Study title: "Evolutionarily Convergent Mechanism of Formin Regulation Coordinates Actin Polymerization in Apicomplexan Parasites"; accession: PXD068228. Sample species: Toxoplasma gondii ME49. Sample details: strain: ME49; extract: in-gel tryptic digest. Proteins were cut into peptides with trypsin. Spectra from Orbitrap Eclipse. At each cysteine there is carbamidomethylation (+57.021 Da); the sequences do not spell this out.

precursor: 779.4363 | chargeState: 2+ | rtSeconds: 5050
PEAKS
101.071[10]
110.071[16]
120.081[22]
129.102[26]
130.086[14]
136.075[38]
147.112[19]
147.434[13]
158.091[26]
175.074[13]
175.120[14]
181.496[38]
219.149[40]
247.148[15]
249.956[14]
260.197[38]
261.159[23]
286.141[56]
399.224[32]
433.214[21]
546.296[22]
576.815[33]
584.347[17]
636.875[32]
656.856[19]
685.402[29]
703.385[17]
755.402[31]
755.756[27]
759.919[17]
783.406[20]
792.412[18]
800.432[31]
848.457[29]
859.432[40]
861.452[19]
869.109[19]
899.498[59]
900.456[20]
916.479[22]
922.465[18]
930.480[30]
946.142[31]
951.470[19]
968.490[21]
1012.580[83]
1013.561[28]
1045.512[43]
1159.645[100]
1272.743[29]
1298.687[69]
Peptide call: GDILFLVDRGPDLK
How sure: confident
Next best: -
Modified residues: none
Elemental formula: C71H116N18O21
Precursor mass error: +1.2 ppm
Explained intensity: 48%
Bond coverage: 8 of 13
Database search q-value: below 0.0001
Measured neutral mass: 1556.858 Da
Interpreted peaks: 120.081 [immonium F], 129.102 [y1-H2O], 130.086 [y1-NH3], 147.112 [y1], 260.197 [y2], 261.159 [int(LF)], 286.141 [b3], 399.224 [b4], 546.296 [b5], 636.875 [y11^2], 685.402 [y6], 783.406 [y7-NH3], 800.432 [y7], 899.498 [y8], 1012.580 [y9], 1159.645 [y10], 1272.743 [y11], 1298.687 [b12]